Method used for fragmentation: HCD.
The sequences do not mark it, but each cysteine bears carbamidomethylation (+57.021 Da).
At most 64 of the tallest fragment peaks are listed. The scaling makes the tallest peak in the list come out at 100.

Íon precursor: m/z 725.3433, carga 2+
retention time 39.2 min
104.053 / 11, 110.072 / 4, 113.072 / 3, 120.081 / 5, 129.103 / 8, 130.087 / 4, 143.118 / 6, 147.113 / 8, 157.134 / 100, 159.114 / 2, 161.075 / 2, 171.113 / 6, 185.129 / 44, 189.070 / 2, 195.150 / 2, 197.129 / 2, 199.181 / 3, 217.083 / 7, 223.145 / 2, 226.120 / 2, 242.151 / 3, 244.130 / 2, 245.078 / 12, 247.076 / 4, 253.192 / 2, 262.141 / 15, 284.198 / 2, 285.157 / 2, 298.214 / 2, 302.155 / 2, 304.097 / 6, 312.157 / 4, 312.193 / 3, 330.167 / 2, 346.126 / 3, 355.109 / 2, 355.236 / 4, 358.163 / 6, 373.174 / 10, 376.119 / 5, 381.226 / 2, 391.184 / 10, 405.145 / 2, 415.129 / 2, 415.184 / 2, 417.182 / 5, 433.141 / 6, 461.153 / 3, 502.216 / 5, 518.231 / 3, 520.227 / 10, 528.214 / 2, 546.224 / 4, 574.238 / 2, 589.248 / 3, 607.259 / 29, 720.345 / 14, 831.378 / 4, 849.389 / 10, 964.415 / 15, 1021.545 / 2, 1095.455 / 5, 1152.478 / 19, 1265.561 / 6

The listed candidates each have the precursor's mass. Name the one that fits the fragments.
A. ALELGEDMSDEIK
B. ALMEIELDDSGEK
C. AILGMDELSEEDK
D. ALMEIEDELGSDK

C, peptide AILGMDELSEEDK.

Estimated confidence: almost certain
Matched peaks:
  157.134 a2+
  185.129 b2+
  607.259 y5+
  1152.478 y10+
  964.415 y8+
  262.141 y2+
  720.345 y6+
  245.078 DE internal
  104.053 Imm-M
  373.174 y3-H2O+
  520.227 y4+
  391.184 y3+
  849.389 y7+
  129.103 y1-H2O+
  147.113 y1+
  217.083 SE internal
  171.113 LG internal
  433.141 GMDE internal
  304.097 GMD internal
  143.118 LG-CO internal
  1265.561 y11+
  358.163 DEL internal
  502.216 y4-H2O+
  417.182 LGMD internal
  1095.455 y9+
  376.119 MDE internal
  130.087 y1-NH3+
  247.076 MD internal
  312.157 ELS-H2O internal
  831.378 y7-H2O+
  355.236 b4+
  461.153 SEED internal
  589.248 y5-H2O+
  346.126 SEE internal
  161.075 GM-CO internal
  298.214 b3+
  189.070 GM internal
  244.130 y2-H2O+
  302.155 LGM internal
  284.198 ILG internal
  330.167 ELS internal